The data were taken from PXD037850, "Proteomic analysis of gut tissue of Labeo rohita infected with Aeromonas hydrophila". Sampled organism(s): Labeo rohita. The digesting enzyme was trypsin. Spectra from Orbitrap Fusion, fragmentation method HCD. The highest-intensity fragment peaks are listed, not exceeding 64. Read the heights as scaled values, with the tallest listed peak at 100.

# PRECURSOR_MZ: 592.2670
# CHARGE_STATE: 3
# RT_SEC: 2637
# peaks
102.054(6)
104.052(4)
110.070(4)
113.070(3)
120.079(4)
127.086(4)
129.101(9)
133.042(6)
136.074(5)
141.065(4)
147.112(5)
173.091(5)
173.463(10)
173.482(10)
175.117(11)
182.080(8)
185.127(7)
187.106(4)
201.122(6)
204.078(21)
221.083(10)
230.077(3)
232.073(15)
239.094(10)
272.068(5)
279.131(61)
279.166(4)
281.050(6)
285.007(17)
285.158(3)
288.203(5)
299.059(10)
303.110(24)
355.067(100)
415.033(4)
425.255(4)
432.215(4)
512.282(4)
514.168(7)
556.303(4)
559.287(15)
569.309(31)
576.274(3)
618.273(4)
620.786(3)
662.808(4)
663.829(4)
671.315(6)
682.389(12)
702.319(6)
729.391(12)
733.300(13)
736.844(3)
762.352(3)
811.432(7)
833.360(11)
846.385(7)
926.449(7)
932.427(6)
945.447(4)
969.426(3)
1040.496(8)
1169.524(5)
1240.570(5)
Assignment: C[Carbamidomethyl]AAMTAENDEIGSHIR
Chance of being right: 99%
PTMs: carbamidomethylation on C1 | Chemical formula: C70H115N23O27S2 | Theoretical neutral mass: 1773.7774 Da | Error: +1.0 ppm | Share of listed intensity explained: 32% | Bond coverage: 14 of 15
Fragment annotation:
m/z 102.054: E immonium
m/z 104.052: M immonium
m/z 110.070: H immonium
m/z 133.042: a1
m/z 175.117: y1
m/z 204.078: a2
m/z 232.073: b2
m/z 285.158: y5++
m/z 288.203: y2
m/z 303.110: b3
m/z 425.255: y3
m/z 512.282: y4
m/z 569.309: y5
m/z 576.274: y10-H2O++
m/z 620.786: y11++
m/z 662.808: y12-NH3++
m/z 671.315: y12++
m/z 682.389: y6
m/z 736.844: y13++
m/z 811.432: y7
m/z 926.449: y8
m/z 1040.496: y9
m/z 1169.524: y10
m/z 1240.570: y11